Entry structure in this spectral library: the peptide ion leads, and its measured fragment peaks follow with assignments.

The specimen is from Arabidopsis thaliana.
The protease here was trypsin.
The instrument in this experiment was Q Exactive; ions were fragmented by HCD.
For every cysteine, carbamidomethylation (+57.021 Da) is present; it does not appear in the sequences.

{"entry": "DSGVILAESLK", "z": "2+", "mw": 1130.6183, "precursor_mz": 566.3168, "x": [100.076, 110.071, 120.081, 127.087, 129.102, 132.102, 136.076, 141.103, 143.118, 145.097, 147.113, 155.082, 157.134, 169.098, 171.113, 173.093, 175.072, 185.056, 185.129, 191.103, 215.140, 216.098, 226.083, 235.106, 242.078, 244.093, 245.187, 260.089, 263.103, 265.118, 269.124, 282.182, 286.174, 293.112, 304.176, 313.150, 331.162, 347.230, 359.155, 376.188, 413.280, 437.251, 476.271, 547.321, 569.379, 660.395, 715.350, 716.449, 719.346, 773.479, 800.445, 814.377, 828.442, 829.429, 845.490, 846.481, 847.471, 859.449, 887.440, 929.585, 942.500, 959.533, 972.530, 1000.525], "i": [226, 87, 158, 108, 240, 391, 474, 78, 146, 435, 105, 140, 76, 172, 85, 347, 145, 188, 88, 78, 137, 190, 192, 293, 472, 133, 174, 183, 405, 290, 81, 102, 81, 119, 77, 98, 182, 166, 163, 80, 131, 327, 76, 200, 270, 358, 192, 1000, 180, 512, 79, 91, 138, 81, 450, 224, 89, 151, 252, 93, 104, 763, 188, 124], "annotation": ["", "", "", "", "y1-H2O", "", "", "", "", "", "y1", "", "", "", "", "", "a2", "b2-H2O", "", "", "", "", "", "", "b3-H2O", "", "", "b3", "", "", "", "", "", "", "", "", "a4", "y3", "b4", "", "", "", "y4", "", "", "y6", "", "", "", "y7", "", "", "", "", "", "", "", "", "", "", "", "", "", ""]}
Reliability: 99%

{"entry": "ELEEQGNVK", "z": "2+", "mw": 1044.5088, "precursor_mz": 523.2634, "x": [102.055, 110.072, 120.081, 129.066, 129.103, 130.087, 136.076, 147.113, 156.077, 157.061, 159.113, 171.077, 173.425, 174.088, 175.119, 184.072, 185.056, 187.108, 197.129, 201.124, 202.083, 212.103, 215.139, 223.084, 225.124, 226.119, 229.119, 235.145, 240.098, 241.081, 244.130, 246.182, 261.156, 263.139, 268.092, 285.120, 290.146, 294.182, 341.146, 360.225, 363.675, 372.189, 377.184, 403.230, 413.707, 417.247, 422.712, 528.281, 532.273, 545.304, 629.290, 646.317, 674.348, 675.363, 726.344, 743.370, 785.384, 789.413, 800.394, 803.393, 844.419, 860.448, 931.451, 941.437], "i": [73, 49, 37, 31, 117, 48, 30, 124, 35, 48, 90, 42, 51, 85, 213, 34, 49, 37, 111, 43, 181, 61, 122, 44, 36, 40, 90, 60, 35, 31, 38, 34, 190, 36, 28, 78, 49, 211, 52, 27, 42, 253, 32, 90, 103, 81, 37, 48, 92, 37, 46, 179, 70, 28, 50, 1000, 29, 27, 37, 62, 144, 63, 30, 67], "annotation": ["a1", "", "", "", "y1-H2O", "y1-NH3", "", "y1", "", "", "", "", "", "", "", "", "", "", "", "", "", "", "a2", "", "b2-H2O", "", "", "", "", "", "", "y2", "", "", "", "", "", "", "", "y3", "", "", "", "", "", "y4", "", "y5-NH3", "", "y5", "", "", "y6", "", "", "", "y7-H2O", "", "", "y7", "", "", "", ""]}
Reliability: 99%

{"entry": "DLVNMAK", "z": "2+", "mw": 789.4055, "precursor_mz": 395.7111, "x": [104.053, 129.103, 130.087, 138.092, 141.103, 147.113, 155.118, 156.102, 169.098, 170.093, 175.091, 183.114, 184.098, 185.166, 186.124, 197.093, 200.140, 201.124, 214.119, 218.097, 218.151, 229.065, 229.119, 246.091, 252.135, 282.182, 293.151, 300.102, 300.139, 317.129, 328.134, 345.161, 349.191, 371.176, 416.197, 428.198, 446.208, 463.235, 474.202, 545.280, 562.304], "i": [17, 92, 50, 24, 68, 109, 15, 65, 14, 40, 13, 103, 36, 25, 13, 31, 31, 1000, 284, 47, 204, 19, 97, 90, 15, 14, 12, 15, 15, 60, 16, 112, 131, 12, 18, 11, 55, 155, 13, 13, 182], "annotation": ["imm M", "y1-H2O", "y1-NH3", "", "", "y1", "", "", "", "", "", "", "", "", "VN-CO internal", "", "y2-H2O", "a2", "VN internal", "NM-CO internal", "y2", "", "b2", "NM internal", "", "", "", "", "", "NMA internal", "", "VNM internal", "y3", "", "VNMA internal", "", "y4-NH3", "y4", "", "y5-NH3", "y5"]}
Reliability: 99%

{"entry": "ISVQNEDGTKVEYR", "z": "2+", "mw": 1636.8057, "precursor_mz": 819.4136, "x": [101.070, 129.102, 136.075, 147.113, 157.134, 159.114, 171.112, 173.128, 173.420, 173.439, 175.120, 182.080, 183.112, 185.129, 185.163, 187.107, 200.138, 201.124, 213.159, 214.118, 215.101, 228.135, 232.130, 242.150, 243.106, 253.116, 268.163, 272.133, 282.182, 315.163, 317.217, 327.202, 329.180, 338.183, 388.229, 431.146, 431.160, 431.211, 467.226, 566.298, 605.784, 660.813, 661.305, 669.823, 670.309, 694.378, 703.342, 704.356, 719.352, 719.843, 754.352, 762.869, 763.361, 795.424, 801.377, 802.351, 810.888, 852.459, 967.489, 1035.517, 1037.491, 1096.528, 1210.573, 1211.545], "i": [172, 365, 199, 94, 614, 337, 106, 267, 238, 280, 741, 250, 195, 370, 187, 254, 92, 587, 107, 98, 229, 425, 908, 155, 190, 244, 213, 92, 447, 275, 105, 99, 178, 912, 134, 135, 106, 344, 508, 452, 181, 398, 929, 301, 202, 204, 264, 992, 484, 197, 229, 433, 221, 173, 238, 293, 193, 1000, 515, 603, 91, 309, 405, 200], "annotation": ["imm Q", "", "imm Y", "", "", "SV-CO internal", "", "a2", "", "", "y1", "", "b2-H2O", "", "", "SV internal", "VQ-CO internal", "b2", "", "", "", "VQ internal", "", "", "", "", "", "", "b3-H2O", "", "", "", "", "y2", "", "", "", "", "y3", "y4", "y10++", "y11-H2O++", "y11-NH3++", "y11++", "", "", "", "", "y12++", "", "y13-NH3++", "y13++", "", "", "", "", "", "y7", "y8", "", "", "y9", "y10", ""]}
Reliability: 99%

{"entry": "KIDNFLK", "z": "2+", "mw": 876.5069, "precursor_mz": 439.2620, "x": [102.055, 104.053, 110.072, 120.081, 129.103, 130.087, 133.043, 136.076, 143.118, 147.113, 162.022, 167.082, 171.114, 173.094, 173.129, 175.119, 179.049, 185.092, 185.165, 187.109, 197.130, 197.165, 201.088, 201.123, 215.139, 218.150, 229.117, 230.078, 233.165, 240.134, 243.134, 246.182, 253.131, 258.145, 260.197, 261.160, 276.156, 292.133, 343.163, 347.103, 375.228, 377.147, 446.262, 454.229, 462.236, 466.242, 468.295, 486.259, 490.231, 504.270, 521.307, 573.305, 579.327, 585.373, 593.310, 601.286, 617.365, 618.347, 636.337, 650.331, 664.295, 677.325, 749.422, 763.384], "i": [73, 81, 83, 612, 445, 225, 170, 121, 66, 333, 123, 193, 49, 41, 426, 164, 1000, 72, 108, 43, 40, 66, 39, 101, 41, 56, 53, 96, 871, 43, 93, 50, 40, 128, 79, 89, 77, 160, 74, 143, 101, 100, 44, 71, 47, 41, 62, 66, 44, 97, 40, 44, 80, 38, 39, 60, 63, 40, 128, 207, 55, 101, 133, 49], "annotation": ["", "", "", "imm F", "y1-H2O", "y1-NH3", "", "", "", "y1", "", "", "", "", "", "", "", "", "", "", "", "", "", "", "", "", "", "", "", "", "", "", "", "", "y2", "y4++", "", "", "IDN internal", "", "", "DNF internal", "", "b4-NH3", "", "", "", "", "IDNF internal", "", "y4", "", "", "", "", "", "", "", "y5", "", "", "", "y6", ""]}
Reliability: 98%

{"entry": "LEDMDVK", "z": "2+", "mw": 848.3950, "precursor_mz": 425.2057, "x": [102.055, 104.053, 110.072, 120.081, 129.103, 130.087, 136.076, 143.118, 147.113, 152.107, 157.097, 158.093, 167.081, 171.077, 171.113, 173.129, 173.419, 173.438, 175.119, 185.166, 187.108, 197.129, 201.124, 203.103, 215.140, 219.080, 227.067, 228.171, 233.165, 243.134, 245.077, 246.182, 247.075, 282.109, 284.171, 290.117, 295.151, 304.160, 358.107, 358.162, 361.209, 362.102, 369.188, 376.118, 386.217, 387.215, 405.210, 427.129, 473.135, 491.144, 492.245, 494.307, 571.284, 572.272, 573.300, 587.296, 589.296, 607.277, 624.261, 637.299, 678.341, 718.309, 735.362, 736.321], "i": [178, 103, 71, 450, 545, 311, 129, 71, 764, 47, 45, 51, 72, 76, 41, 69, 42, 59, 260, 59, 113, 78, 58, 40, 841, 268, 61, 105, 254, 179, 181, 1000, 392, 49, 43, 42, 181, 40, 199, 93, 196, 723, 44, 42, 71, 45, 73, 131, 229, 211, 510, 41, 42, 41, 121, 39, 639, 413, 42, 38, 37, 121, 101, 316], "annotation": ["imm E", "imm M", "", "", "y1-H2O", "y1-NH3", "", "", "y1", "", "", "", "", "", "", "", "", "", "", "", "", "", "", "", "a2", "DM-CO internal", "ED-H2O internal", "y2-H2O", "", "b2", "ED internal", "y2", "DM internal", "", "", "", "", "", "EDM-H2O internal", "b3", "y3", "DMD internal", "", "EDM internal", "", "", "", "", "", "EDMD internal", "y4", "", "", "", "", "", "", "y5", "", "", "", "y6-H2O", "", "y6"]}
Reliability: 99%